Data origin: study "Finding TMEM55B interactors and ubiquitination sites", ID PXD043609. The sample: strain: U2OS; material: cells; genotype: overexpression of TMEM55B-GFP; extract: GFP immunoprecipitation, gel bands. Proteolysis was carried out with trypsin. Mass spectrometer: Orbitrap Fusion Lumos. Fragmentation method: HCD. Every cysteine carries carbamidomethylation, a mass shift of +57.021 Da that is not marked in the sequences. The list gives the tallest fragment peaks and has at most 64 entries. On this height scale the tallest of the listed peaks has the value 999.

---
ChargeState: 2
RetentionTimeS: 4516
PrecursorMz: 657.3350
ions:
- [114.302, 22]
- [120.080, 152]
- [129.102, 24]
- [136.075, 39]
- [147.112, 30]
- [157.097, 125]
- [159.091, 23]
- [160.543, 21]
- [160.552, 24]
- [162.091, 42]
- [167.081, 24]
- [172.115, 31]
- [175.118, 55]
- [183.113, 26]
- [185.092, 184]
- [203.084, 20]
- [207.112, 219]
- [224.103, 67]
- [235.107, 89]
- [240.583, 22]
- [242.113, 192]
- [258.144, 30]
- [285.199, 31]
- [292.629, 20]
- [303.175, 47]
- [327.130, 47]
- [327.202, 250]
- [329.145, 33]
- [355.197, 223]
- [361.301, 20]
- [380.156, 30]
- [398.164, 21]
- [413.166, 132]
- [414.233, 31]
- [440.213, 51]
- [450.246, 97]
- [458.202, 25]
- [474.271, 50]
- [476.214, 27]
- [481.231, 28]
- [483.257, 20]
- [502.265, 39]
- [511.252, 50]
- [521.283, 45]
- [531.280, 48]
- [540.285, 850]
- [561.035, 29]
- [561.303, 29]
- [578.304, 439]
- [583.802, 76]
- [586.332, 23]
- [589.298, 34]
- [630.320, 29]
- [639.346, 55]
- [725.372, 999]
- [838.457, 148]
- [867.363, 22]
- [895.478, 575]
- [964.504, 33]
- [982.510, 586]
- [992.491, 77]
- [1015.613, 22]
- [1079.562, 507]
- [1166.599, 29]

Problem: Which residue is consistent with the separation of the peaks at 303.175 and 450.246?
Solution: For a gap of 147.071, the match is phenylalanine (F), with residue mass 147.068.

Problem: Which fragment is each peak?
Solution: [(120.080, "F immonium"), (157.097, "internal-SP-28"), (167.081, "internal-SP-18"), (175.118, "y1"), (185.092, "internal-SP"), (207.112, "a2"), (224.103, "internal-PSG-18"), (235.107, "b2"), (242.113, "internal-PSG"), (258.144, "internal-SGI"), (303.175, "y2"), (329.145, "internal-SPSG"), (355.197, "internal-PSGI"), (450.246, "y3"), (458.202, "b5-18"), (476.214, "b5"), (502.265, "internal-PSGIF"), (521.283, "y4"), (531.280, "y10-18(2+)"), (540.285, "y10(2+)"), (561.303, "a6"), (578.304, "y5"), (583.802, "y11(2+)"), (589.298, "b6"), (725.372, "y6"), (838.457, "y7"), (895.478, "y8"), (964.504, "y9-18"), (982.510, "y9"), (1079.562, "y10"), (1166.599, "y11")]

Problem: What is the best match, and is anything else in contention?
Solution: FSPSGIFGAFQR - 0.99

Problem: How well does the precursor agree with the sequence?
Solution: Expected m/z 657.3355; deviation -0.7 ppm.